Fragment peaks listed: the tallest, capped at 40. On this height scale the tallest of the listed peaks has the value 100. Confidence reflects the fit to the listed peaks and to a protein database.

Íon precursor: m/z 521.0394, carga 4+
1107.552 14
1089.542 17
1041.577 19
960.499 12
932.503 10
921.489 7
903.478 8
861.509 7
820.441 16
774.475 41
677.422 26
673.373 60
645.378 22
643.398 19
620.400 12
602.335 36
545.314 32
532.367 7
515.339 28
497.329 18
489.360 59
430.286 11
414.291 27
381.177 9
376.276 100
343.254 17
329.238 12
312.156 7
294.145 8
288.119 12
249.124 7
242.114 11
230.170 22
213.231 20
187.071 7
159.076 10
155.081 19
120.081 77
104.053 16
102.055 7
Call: [TMT6plex]-VTN[Deamidated]GAFTGEISPGMIK[TMT6plex], 0.99
Matched intensity: 78%; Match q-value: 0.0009; Order not shown by the fragments: G8-E9
Peak annotations:
1107.552 14 (b9)
1089.542 17 (b9-18)
1041.577 19 (n/a)
960.499 12 (b8-18)
932.503 10 (n/a)
921.489 7 (b7)
903.478 8 (b7-18)
861.509 7 (y6)
820.441 16 (b6)
774.475 41 (y5)
677.422 26 (y4)
673.373 60 (b5)
645.378 22 (a5)
643.398 19 (n/a)
620.400 12 (y3)
602.335 36 (b4)
545.314 32 (b3)
532.367 7 (n/a)
515.339 28 (n/a)
497.329 18 (n/a)
489.360 59 (y2)
430.286 11 (b2)
414.291 27 (n/a)
381.177 9 (n/a)
376.276 100 (y1)
343.254 17 (n/a)
329.238 12 (b1)
312.156 7 (n/a)
294.145 8 (n/a)
288.119 12 (int(TGE))
249.124 7 (int(FT))
242.114 11 (int(SPG))
230.170 22 (tag ion)
213.231 20 (n/a)
187.071 7 (int(GE))
159.076 10 (int(TG))
155.081 19 (int(PG))
120.081 77 (imm(F))
104.053 16 (imm(M))
102.055 7 (imm(E))

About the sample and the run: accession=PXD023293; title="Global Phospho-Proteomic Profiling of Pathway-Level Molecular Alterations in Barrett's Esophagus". In terms of species, the sample is from Homo sapiens. Conditions of this sample: material: esophageal biopsy; multiplexed: Barrett's esophagus, paired adjacent normal and non-Barrett's control biopsies. Proteolysis was carried out with trypsin. Data were collected on Q Exactive HF-X. Peaks come from MaxQuant's processed lists, in which most multiply charged fragments are given as 1+.